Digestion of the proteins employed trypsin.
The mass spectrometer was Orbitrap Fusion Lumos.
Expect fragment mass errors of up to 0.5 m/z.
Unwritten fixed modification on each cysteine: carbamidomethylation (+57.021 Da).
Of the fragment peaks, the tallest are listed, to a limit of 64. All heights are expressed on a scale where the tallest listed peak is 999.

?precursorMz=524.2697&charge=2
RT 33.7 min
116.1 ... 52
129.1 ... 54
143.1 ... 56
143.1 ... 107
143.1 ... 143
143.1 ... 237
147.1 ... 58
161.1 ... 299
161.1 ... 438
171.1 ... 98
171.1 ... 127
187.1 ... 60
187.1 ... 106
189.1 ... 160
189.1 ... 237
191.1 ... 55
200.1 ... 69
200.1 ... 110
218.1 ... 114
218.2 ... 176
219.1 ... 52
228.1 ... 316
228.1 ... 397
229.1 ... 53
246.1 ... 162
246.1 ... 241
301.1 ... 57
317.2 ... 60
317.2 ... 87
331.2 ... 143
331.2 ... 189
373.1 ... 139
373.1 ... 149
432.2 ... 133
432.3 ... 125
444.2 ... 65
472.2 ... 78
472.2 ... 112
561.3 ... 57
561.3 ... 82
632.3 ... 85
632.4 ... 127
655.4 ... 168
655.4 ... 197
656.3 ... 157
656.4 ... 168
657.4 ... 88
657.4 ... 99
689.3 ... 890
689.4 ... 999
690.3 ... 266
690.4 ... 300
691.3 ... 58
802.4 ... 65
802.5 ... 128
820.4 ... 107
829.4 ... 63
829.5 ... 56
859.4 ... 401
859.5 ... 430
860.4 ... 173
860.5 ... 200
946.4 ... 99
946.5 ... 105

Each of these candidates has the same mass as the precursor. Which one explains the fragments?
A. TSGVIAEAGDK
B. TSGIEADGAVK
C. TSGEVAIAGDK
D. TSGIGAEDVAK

The answer is D, TSGIGAEDVAK. Per candidate, the matched b and y ions number 6 for A, 9 for B, 6 for C and 12 for D.

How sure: 99%
Matched peaks:
129.1: y1-18
147.1: y1
161.1: a2
171.1: b2-18
189.1: b2
200.1: y2-18
218.1: y2 or a3
228.1: b3-18
246.1: b3
317.2: y3
331.2: a4
432.2: y4
561.3: y5
632.4: y6
689.4: y7
690.3: y7 isotope
802.5: y8
859.5: y9
860.4: y9 isotope
946.5: y10